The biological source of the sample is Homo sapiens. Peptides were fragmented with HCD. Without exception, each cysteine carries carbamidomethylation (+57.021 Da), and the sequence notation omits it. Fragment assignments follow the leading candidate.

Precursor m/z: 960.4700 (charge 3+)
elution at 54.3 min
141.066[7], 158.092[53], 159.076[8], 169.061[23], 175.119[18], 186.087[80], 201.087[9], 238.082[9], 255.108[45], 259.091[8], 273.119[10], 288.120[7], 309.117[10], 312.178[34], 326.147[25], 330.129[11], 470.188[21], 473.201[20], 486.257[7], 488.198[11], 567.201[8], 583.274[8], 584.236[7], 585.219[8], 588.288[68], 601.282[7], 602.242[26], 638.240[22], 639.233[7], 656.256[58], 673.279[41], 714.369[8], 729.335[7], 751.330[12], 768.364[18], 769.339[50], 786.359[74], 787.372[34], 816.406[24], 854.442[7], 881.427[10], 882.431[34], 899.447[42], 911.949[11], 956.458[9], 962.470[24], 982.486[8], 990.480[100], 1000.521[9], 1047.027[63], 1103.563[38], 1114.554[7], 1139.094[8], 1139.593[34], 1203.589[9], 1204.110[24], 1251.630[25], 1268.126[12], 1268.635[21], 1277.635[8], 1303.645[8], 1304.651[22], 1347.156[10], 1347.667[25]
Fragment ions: 175.119 -> y1 | 312.178 -> y2 | 588.288 -> y4 | 816.406 -> y6 | 1000.521 -> y8 | 1114.554 -> y9 | 1251.630 -> y10 | 990.480 -> y17++ | 1047.027 -> y18++ | 1103.563 -> y19++ | 1139.094 -> y20++ | 1203.589 -> y21++ | 1268.126 -> y22++ | 1303.645 -> y23++ | 1347.156 -> y24++ | 186.087 -> b2 | 273.119 -> b3 | 473.201 -> b5 | 602.242 -> b6 | 673.279 -> b7 | 786.359 -> b8 | 899.447 -> b9 | 956.458 -> b10 | 169.061 -> b2-NH3 | 255.108 -> b3-H2O | 326.147 -> b4-H2O | 584.236 -> b6-H2O | 585.219 -> b6-NH3 | 656.256 -> b7-NH3 | 768.364 -> b8-H2O | 769.339 -> b8-NH3 | 881.427 -> b9-H2O | 882.431 -> b9-NH3 | 158.092 -> a2 | 141.066 -> internal AS-H2O | 159.076 -> internal AS | 201.087 -> internal AE | 259.091 -> internal EE | 288.120 -> internal SAE | 330.129 -> internal AEE | 1139.593 -> y20++ M+1 | 1268.635 -> y22++ M+1 | 1347.667 -> y24++ M+1
Candidate: NASAEEAIIGTDVLQDHNAILDFEHR selected as M+1
Estimated confidence: 0.90
PTMs: none
Molecular formula: C123H192N36O44
Calculated monoisotopic mass: 2877.3893 Da
Matched intensity: 81%
Backbone bonds with an ion: 16 of 25
Precursor neutral mass: 2878.388 Da (M+1 peak)
Stretches of unproven order: N1-A2, T11-D16, A19-I20, L21-D22, F23-E24